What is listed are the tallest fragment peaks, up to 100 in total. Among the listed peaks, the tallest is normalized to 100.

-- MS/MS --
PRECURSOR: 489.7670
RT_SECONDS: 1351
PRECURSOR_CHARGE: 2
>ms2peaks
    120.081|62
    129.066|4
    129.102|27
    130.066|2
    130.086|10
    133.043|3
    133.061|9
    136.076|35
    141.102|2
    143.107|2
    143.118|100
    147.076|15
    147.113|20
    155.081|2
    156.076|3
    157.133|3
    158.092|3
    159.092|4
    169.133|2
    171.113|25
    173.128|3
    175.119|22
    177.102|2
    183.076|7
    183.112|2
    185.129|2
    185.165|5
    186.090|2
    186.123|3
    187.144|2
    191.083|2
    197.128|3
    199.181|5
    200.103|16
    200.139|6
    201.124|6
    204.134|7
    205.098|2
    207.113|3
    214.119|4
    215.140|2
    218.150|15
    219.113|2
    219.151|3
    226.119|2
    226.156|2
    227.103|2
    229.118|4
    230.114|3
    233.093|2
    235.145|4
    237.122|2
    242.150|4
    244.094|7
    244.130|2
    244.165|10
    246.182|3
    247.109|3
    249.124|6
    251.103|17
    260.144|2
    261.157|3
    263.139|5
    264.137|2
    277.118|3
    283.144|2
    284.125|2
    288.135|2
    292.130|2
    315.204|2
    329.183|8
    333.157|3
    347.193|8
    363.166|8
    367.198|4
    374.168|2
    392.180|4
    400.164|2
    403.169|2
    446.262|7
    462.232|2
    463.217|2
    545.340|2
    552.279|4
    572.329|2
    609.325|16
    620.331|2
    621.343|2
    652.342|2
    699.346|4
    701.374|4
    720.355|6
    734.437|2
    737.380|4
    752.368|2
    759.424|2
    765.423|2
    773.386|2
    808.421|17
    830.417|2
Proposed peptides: {"GIAQYVEAK": "firm"}
Chemical formula: C44H71N11O14
Bonds covered: 7 of 8
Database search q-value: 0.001
Neutral mass: 977.519 Da
Peak assignments: 147.113 -> y1; 218.150 -> y2; 347.193 -> y3; 446.262 -> y4; 609.325 -> y5; 737.380 -> y6; 808.421 -> y7; 171.113 -> b2; 242.150 -> b3; 129.102 -> y1-H2O; 130.086 -> y1-NH3; 200.139 -> y2-H2O; 201.124 -> y2-NH3; 329.183 -> y3-H2O; 720.355 -> y6-NH3; 143.118 -> a2; 157.133 -> internal IA-CO; 185.129 -> internal IA; 200.103 -> internal AQ; 229.118 -> internal VE; 235.145 -> internal YV-CO; 263.139 -> internal YV; 264.137 -> internal QY-CO; 292.130 -> internal QY; 363.166 -> internal AQY; 374.168 -> internal YVE-H2O; 392.180 -> internal YVE; 462.232 -> internal AQYV; 463.217 -> internal YVEA; 136.076 -> imm(Y)

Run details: Proteolysis: trypsin. These are HCD spectra acquired on Q Exactive HF.